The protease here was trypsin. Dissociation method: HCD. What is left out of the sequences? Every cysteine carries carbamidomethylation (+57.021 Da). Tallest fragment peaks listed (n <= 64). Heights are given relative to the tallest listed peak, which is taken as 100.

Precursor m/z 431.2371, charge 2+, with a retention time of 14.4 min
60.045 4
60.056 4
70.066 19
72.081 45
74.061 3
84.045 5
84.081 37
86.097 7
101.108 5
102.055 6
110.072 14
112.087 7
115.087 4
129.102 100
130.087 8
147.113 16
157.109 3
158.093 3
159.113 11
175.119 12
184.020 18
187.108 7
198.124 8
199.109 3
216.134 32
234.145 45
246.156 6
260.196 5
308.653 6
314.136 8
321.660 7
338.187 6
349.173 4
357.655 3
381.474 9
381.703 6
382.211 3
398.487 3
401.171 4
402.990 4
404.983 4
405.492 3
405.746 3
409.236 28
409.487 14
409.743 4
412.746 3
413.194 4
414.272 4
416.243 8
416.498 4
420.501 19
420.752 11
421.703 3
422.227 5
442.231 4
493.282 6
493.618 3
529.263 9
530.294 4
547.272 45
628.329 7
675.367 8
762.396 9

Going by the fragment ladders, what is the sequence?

In neutral form, the 2+ precursor at m/z 431.2371 has a mass of 860.460 Da.

Reading the y ions from the C-terminus, with water plus a proton (19.018) as the start:
y1 147.113: +128.095 = K
y2 234.145: +87.032 = S
y3 349.173: +115.028 = D
y5 547.272: +198.099 = a gap that may be P + T (this step gives no order)
y6 675.367: +128.095 = K
y7 762.396: +87.029 = S
Delta (MH+ - last y): 99.07 = V

b fragments, read from the N-terminus, starting with one proton (1.007):
b2 187.108: +186.101 = a gap that may be S + V (this step gives no order)
b ion 628.329: +441.221 = an unassigned stretch
The last b ion falls 215.13 short of MH+ minus water, which corresponds to a gap that may be K + S (this step gives no order)

Reading, N- to C-terminus: VSK[198.099]DSK (unresolved stretches are given as masses).

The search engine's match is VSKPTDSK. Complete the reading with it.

198.099 = PT (calculated 198.100)
Total: 860.460 Da calculated, 860.460 Da from the precursor.

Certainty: 0.99
Assigned peaks:
60.045 → imm S
70.066 → imm P
72.081 → imm V
74.061 → imm T
84.081 → imm K-NH3
101.108 → imm K
129.102 → y1-H2O
130.087 → y1-NH3
147.113 → y1
159.113 → a2
187.108 → b2
216.134 → y2-H2O
234.145 → y2
314.136 → int(PTD)
338.187 → y6^2
349.173 → y3
381.703 → y7^2
442.231 → int(KPTD)
529.263 → y5-H2O
547.272 → y5
628.329 → b6
675.367 → y6
762.396 → y7